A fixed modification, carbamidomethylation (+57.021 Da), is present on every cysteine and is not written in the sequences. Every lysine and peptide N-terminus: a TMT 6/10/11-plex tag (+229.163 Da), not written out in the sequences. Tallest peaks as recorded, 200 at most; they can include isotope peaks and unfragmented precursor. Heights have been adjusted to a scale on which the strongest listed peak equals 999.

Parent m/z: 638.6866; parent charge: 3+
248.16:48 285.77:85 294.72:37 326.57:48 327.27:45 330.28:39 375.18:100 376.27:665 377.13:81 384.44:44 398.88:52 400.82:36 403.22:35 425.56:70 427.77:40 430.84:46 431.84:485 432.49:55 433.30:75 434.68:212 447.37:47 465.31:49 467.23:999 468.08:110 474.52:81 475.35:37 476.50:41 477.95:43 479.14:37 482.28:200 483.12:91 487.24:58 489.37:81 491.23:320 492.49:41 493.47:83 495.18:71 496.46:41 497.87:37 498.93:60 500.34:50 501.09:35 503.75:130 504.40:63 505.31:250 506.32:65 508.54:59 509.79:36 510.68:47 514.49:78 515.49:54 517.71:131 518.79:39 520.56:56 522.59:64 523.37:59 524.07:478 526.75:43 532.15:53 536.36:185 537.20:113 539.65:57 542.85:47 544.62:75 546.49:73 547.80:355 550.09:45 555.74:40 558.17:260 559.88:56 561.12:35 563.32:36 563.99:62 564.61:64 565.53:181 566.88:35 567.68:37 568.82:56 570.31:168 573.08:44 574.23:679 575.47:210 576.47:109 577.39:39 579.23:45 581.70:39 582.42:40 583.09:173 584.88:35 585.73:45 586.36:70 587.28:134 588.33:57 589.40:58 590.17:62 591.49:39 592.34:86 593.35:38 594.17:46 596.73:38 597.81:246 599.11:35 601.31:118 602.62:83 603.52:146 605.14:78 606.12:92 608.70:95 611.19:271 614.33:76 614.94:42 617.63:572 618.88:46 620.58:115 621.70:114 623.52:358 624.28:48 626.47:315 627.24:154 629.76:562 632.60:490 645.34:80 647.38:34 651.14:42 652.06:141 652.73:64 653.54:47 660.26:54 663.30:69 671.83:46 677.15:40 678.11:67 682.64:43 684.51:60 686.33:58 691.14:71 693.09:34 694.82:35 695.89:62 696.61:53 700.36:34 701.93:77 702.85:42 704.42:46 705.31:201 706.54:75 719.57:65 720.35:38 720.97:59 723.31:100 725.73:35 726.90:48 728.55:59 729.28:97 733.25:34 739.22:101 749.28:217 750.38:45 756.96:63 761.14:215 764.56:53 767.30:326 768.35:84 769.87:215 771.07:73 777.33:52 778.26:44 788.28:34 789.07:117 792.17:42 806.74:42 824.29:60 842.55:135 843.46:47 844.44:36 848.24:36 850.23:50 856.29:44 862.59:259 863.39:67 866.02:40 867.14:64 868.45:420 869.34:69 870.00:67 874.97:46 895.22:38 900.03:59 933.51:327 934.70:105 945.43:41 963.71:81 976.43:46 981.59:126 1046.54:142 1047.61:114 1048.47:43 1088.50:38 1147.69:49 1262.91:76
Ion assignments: 376.27 is y1, 431.84 is b5++, 434.68 is y5++, 467.23 is b6++, 491.23 is y6++, 505.31 is y2, 524.07 is b7++, 565.53 is b8-H2O++, 574.23 is b8++, 632.60 is precursor-H2O+++, 705.31 is b10++, 749.28 is b4 or y4-H2O, 767.30 is y4, 768.35 is y4 isotope, 769.87 is b11++ or y11++, 862.59 is b5, 868.45 is y5, 869.34 is y5 isotope, 933.51 is b6, 934.70 is b6 isotope, 981.59 is y6, 1046.54 is b7, 1047.61 is b7 isotope, 1147.69 is b8
Assignment: FFPQLALTDM[+15.9949]EK
P(correct): 99%
Molecular formula: C83[13C]8H142N16[15N]2O24S
Calculated mass: 1913.0374 Da
Error: +0.3 ppm
Explained intensity: 35%
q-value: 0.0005
Residues the ladder does not order: F1-L5, D9-M10

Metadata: The specimen is from Paratrimastix pyriformis. Sample details: material: cells; tmt channels: differential centrifugation subcellular fractions (LOPIT). Enzymatic digestion was performed using trypsin. Acquisition details: instrument Orbitrap Fusion, fragmentation CID. Fragments were measured at unit resolution, so match them within 0.5 m/z.